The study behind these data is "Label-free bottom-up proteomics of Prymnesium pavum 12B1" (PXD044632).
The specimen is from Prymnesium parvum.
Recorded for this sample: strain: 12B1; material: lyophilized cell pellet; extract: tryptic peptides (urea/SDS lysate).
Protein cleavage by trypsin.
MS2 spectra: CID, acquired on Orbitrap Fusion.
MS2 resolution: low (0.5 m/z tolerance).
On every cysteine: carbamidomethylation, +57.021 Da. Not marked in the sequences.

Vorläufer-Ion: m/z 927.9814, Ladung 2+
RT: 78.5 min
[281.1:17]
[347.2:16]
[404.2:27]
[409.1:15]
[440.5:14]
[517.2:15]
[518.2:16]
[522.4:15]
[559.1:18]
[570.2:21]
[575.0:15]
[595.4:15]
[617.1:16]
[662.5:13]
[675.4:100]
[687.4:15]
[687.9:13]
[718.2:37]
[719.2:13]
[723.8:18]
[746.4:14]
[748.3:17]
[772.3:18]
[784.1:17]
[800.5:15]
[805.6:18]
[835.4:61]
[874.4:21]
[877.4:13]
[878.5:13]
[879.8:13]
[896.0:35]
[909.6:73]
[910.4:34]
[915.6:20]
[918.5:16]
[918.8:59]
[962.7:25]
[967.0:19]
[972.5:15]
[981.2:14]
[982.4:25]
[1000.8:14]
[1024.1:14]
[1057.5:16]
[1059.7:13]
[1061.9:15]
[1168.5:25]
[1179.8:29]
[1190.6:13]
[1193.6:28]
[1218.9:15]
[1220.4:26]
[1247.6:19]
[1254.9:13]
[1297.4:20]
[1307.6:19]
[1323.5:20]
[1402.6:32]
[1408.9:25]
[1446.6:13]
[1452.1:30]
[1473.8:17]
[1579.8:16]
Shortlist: {"GQPVAGGSNESLAAVIQTR": "90%"}
Elemental formula: C77H131N25O28
Share of listed intensity explained: 19%
Bonds covered: 7 of 18
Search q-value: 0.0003
Measured neutral mass: 1853.948 Da
Order not shown by the fragments: G1-Q2, P3-V4, G6-A13, A14-V15, T18-R19
Annotation:
[281.1:17] "unknown"
[347.2:16] "unknown"
[404.2:27] "y3"
[409.1:15] "unknown"
[440.5:14] "unknown"
[517.2:15] "y4"
[518.2:16] "unknown"
[522.4:15] "unknown"
[559.1:18] "unknown"
[570.2:21] "unknown"
[575.0:15] "unknown"
[595.4:15] "unknown"
[617.1:16] "unknown"
[662.5:13] "unknown"
[675.4:100] "unknown"
[687.4:15] "y6"
[687.9:13] "unknown"
[718.2:37] "unknown"
[719.2:13] "unknown"
[723.8:18] "unknown"
[746.4:14] "unknown"
[748.3:17] "unknown"
[772.3:18] "unknown"
[784.1:17] "unknown"
[800.5:15] "unknown"
[805.6:18] "unknown"
[835.4:61] "y17^2"
[874.4:21] "unknown"
[877.4:13] "unknown"
[878.5:13] "unknown"
[879.8:13] "unknown"
[896.0:35] "unknown"
[909.6:73] "unknown"
[910.4:34] "unknown"
[915.6:20] "unknown"
[918.5:16] "unknown"
[918.8:59] "precursor-H2O^2"
[962.7:25] "unknown"
[967.0:19] "unknown"
[972.5:15] "unknown"
[981.2:14] "unknown"
[982.4:25] "unknown"
[1000.8:14] "unknown"
[1024.1:14] "unknown"
[1057.5:16] "unknown"
[1059.7:13] "unknown"
[1061.9:15] "unknown"
[1168.5:25] "b13"
[1179.8:29] "unknown"
[1190.6:13] "unknown"
[1193.6:28] "unknown"
[1218.9:15] "unknown"
[1220.4:26] "unknown"
[1247.6:19] "unknown"
[1254.9:13] "unknown"
[1297.4:20] "unknown"
[1307.6:19] "unknown"
[1323.5:20] "unknown"
[1402.6:32] "y14"
[1408.9:25] "unknown"
[1446.6:13] "unknown"
[1452.1:30] "unknown"
[1473.8:17] "y15"
[1579.8:16] "b17"